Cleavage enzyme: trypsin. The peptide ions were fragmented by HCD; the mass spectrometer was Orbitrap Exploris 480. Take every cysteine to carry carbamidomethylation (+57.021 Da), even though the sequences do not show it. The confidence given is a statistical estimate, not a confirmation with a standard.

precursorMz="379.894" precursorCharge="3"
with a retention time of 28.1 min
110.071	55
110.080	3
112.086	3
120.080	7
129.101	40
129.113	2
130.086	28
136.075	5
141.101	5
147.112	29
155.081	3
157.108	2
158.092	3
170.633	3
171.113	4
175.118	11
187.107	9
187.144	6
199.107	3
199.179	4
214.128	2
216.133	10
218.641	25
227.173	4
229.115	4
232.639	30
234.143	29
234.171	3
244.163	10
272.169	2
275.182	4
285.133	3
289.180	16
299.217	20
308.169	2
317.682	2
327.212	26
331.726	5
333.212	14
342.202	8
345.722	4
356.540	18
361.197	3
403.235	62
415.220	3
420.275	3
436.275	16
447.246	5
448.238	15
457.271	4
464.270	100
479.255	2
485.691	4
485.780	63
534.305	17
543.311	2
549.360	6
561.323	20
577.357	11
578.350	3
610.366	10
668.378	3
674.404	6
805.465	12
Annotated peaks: {"immonium H": 110.071, "immonium R-NH3": 112.086, "y1-H2O": 129.101, "a1": 129.113, "y1-NH3": 130.086, "y1": 147.112, "int(GI)": 171.113, "int(VS)": 187.107, "int(IL-CO)": 199.179, "b2": 214.128, "y2-H2O": 216.133, "int(IL)": 227.173, "int(LD)": 229.115, "b4²⁺": 232.639, "y2": 234.143, "b5²⁺": 289.180, "a3": 299.217, "int(GIH)": 308.169, "b3": 327.212, "y3": 333.212, "int(ILD)": 342.202, "b6²⁺": 345.722, "b7²⁺": 403.235, "int(LDVS)": 415.220, "a4": 436.275, "b4-NH3": 447.246, "y4": 448.238, "b4": 464.270, "y5-H2O": 543.311, "a5": 549.360, "y5": 561.323, "b5": 577.357, "y6": 674.404, "b7": 805.465}
Assignment: RGIHILDVSK [firm]
Elemental formula: C50H88N16O14; Share of listed intensity explained: 72%; Cleavages seen: 8 of 9; Measured neutral mass: 1136.660 Da